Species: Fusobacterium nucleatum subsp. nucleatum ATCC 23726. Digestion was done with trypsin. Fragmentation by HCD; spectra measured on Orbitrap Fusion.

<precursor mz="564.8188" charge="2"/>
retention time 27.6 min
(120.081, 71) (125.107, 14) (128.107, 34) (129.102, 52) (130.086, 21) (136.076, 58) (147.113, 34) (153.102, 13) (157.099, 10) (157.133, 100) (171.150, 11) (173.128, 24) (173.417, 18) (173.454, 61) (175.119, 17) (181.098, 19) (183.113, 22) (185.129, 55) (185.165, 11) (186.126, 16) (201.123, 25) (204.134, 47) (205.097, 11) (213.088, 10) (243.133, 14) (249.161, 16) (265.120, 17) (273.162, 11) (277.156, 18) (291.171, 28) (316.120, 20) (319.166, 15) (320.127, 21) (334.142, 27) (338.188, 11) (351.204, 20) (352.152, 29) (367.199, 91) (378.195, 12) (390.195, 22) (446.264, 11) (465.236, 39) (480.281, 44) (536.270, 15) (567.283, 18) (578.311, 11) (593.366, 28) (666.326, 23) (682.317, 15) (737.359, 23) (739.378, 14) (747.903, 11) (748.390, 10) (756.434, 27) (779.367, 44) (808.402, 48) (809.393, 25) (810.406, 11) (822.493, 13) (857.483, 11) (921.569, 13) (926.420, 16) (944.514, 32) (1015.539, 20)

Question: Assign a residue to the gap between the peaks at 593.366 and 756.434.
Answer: The separation is 163.068, consistent with tyrosine (Y) at residue mass 163.063.

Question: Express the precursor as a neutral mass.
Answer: 1127.623 Da, found by subtracting 1.00728 from the m/z and multiplying the difference by 2.

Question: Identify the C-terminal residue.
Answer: Residue: lysine (K).

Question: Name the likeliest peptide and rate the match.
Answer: LASTYIIYGK
Chance of being right: 0.99

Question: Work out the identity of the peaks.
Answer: 129.10 -> y1-H2O | 130.09 -> y1-NH3 | 136.08 -> immonium Y | 147.11 -> y1 | 157.13 -> a2 | 185.13 -> b2 | 204.13 -> y2 | 334.14 -> internal-STY-H2O | 352.15 -> internal-STY | 367.20 -> y3 | 465.24 -> internal-STYI | 480.28 -> y4 | 536.27 -> b5 | 593.37 -> y5 | 756.43 -> y6 | 857.48 -> y7 | 944.51 -> y8 | 1015.54 -> y9